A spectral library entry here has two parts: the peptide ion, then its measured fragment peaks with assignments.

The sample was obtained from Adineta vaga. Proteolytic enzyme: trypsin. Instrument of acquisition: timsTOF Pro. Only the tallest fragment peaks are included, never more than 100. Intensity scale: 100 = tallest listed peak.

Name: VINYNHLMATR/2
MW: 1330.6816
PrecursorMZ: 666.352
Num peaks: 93
250.110 1
250.117 1 internal NY-CO
260.142 1
272.123 1
278.113 2 internal NY
327.203 8 b3
330.178 1 y3-NH3
347.204 6 y3
365.185 2
392.159 2 internal NYN
401.181 1
413.210 1 y7-NH3²⁺
421.719 2 y7²⁺
444.246 1
462.271 1 a4
468.239 1
478.243 15 y4
485.734 1
488.224 3
490.267 4 b4
508.243 3
508.762 1
512.189 2
517.214 1
529.221 1
542.265 1
543.248 1
543.750 1
547.302 1
549.826 1
551.260 9
559.285 1
564.034 1
565.754 4
587.282 1 b5-NH3
591.328 26 y5
599.310 1
601.310 2
604.284 2
604.316 1 b5
613.287 2
617.338 1
625.267 1
631.378 1
642.295 2
668.870 2
689.393 2
710.374 1 y6-H2O
711.358 1 y6-NH3
713.373 4
717.431 1
728.388 33 y6
738.375 1
740.368 6
741.349 1
755.376 1
770.352 2
773.337 2
802.478 1
807.396 1
808.368 3
810.356 1
825.404 2 y7-NH3
826.459 3 a7
837.420 1 b7-NH3
838.424 3
842.429 33 y7
844.394 2
854.453 4 b7
897.416 1
986.486 2
988.468 5 y8-NH3
988.473 6
1005.497 23 y8
1005.537 2
1027.617 3
1056.526 3 b9
1071.615 6
1102.501 6 y9-NH3
1117.618 2
1119.538 84 y9
1130.507 4
1215.597 7 y10-NH3
1232.616 2
1232.622 26 y10
1243.590 20
1296.631 2
1314.669 21
1314.730 2
1331.692 100 precursor
1333.766 3
1995.934 1
2237.952 1
Conf.: very strong, 99%